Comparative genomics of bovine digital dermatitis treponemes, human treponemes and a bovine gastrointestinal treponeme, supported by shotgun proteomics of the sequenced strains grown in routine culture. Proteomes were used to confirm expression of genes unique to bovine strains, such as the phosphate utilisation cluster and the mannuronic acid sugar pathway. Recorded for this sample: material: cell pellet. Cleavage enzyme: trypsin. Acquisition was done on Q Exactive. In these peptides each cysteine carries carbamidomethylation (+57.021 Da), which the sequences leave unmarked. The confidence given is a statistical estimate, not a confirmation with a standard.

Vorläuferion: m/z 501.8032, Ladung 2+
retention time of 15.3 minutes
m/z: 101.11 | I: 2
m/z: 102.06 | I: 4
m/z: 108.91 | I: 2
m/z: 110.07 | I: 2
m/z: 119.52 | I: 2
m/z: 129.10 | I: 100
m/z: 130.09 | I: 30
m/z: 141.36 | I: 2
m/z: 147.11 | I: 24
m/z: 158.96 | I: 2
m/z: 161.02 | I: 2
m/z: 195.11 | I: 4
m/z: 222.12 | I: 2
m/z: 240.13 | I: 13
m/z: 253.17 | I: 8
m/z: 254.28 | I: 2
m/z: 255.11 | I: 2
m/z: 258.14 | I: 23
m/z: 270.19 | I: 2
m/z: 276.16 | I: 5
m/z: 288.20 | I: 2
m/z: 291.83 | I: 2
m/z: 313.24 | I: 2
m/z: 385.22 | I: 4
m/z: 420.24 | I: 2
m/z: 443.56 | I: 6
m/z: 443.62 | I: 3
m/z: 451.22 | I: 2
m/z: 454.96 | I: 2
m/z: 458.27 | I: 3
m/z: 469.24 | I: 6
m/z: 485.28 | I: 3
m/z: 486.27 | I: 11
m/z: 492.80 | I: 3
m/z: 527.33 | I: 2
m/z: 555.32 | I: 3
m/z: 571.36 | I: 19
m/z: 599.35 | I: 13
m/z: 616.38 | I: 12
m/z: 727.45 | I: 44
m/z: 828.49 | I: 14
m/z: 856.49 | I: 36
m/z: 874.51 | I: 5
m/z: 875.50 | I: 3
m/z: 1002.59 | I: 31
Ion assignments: {"y1+ +K": 147.11, "y2+ +E": 276.16, "b2+ +IR": 270.19, "b3+ +D": 385.22, "b4+ +T": 486.27, "b5+ +L": 599.35, "b6+ +K": 727.45, "b7+ +E": 856.49, "y1-H2O+": 129.10, "y1-NH3+": 130.09, "y2-H2O+": 258.14, "b2-NH3+": 253.17, "b4-NH3+": 469.24, "a4+": 458.27, "a5+": 571.36, "a7+": 828.49, "parent-H2O++": 492.80, "parent+": 1002.59, "imm(K)": 101.11, "imm(E)": 102.06}
Peptide: IRDTLKEK (confident, 99%)
Formula: C43H79N13O14; Calculated mass: 1001.5869 Da; Error: +4.9 ppm; Matched intensity: 83%; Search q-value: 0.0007; Protein match: Aminotransferase class V-fold PLP-dependent enzyme (FUT82_07715, A0A0B7GV82); Measured neutral mass: 1001.592 Da